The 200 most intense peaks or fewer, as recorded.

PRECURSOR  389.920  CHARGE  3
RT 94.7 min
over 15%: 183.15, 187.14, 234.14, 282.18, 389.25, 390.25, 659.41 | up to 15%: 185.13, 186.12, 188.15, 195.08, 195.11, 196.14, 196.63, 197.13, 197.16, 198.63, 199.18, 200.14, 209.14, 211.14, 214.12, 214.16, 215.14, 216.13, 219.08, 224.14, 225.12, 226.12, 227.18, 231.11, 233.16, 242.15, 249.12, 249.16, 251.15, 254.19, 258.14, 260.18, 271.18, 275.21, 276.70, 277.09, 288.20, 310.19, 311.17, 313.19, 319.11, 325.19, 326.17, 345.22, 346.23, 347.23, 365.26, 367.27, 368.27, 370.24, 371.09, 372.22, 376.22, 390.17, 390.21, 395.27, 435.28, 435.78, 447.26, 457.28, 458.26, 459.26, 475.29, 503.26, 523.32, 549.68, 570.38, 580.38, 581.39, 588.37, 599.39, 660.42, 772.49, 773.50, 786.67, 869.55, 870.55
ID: IGKPLAIQLSK
ID confidence: near certain, 99%
PTMs: none
Molecular formula: C54H98N14O14
Monoisotopic mass: 1166.7387 Da
Bond coverage: 7 of 10
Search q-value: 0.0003
Specificity: one end was not made by the enzyme
Annotated peaks:
* 234.14 = y(2)+ +SK
* 347.23 = y(3)+ +L
* 475.29 = y(4)+ +Q
* 588.37 = y(5)+ +I
* 659.41 = y(6)+ +A
* 772.49 = y(7)+ +L
* 869.55 = y(8)+ +P
* 435.28 = y(8)++
* 198.63 = b(4)++
* 580.38 = b(6)+ +LA
* 216.13 = y(2)-H2O+
* 457.28 = y(4)-H2O+
* 458.26 = y(4)-NH3+
* 282.18 = b(3)-NH3+
* 313.19 = int. AIQ
* 395.27 = int. PLAI
* 523.32 = int. PLAIQ
* 435.78 = y(8)++ 13C
* 459.26 = y(4)-NH3+ 13C
* 581.39 = b(6)+ 13C
* 660.42 = y(6)+ 13C
* 773.50 = y(7)+ 13C
* 870.55 = y(8)+ 13C

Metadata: The analysed material came from Chlorobaculum tepidum TLS. Sample details: material: whole cell lysate; time: 40 hours post incubation. The proteins had been digested by trypsin. Fragmentation mode: HCD.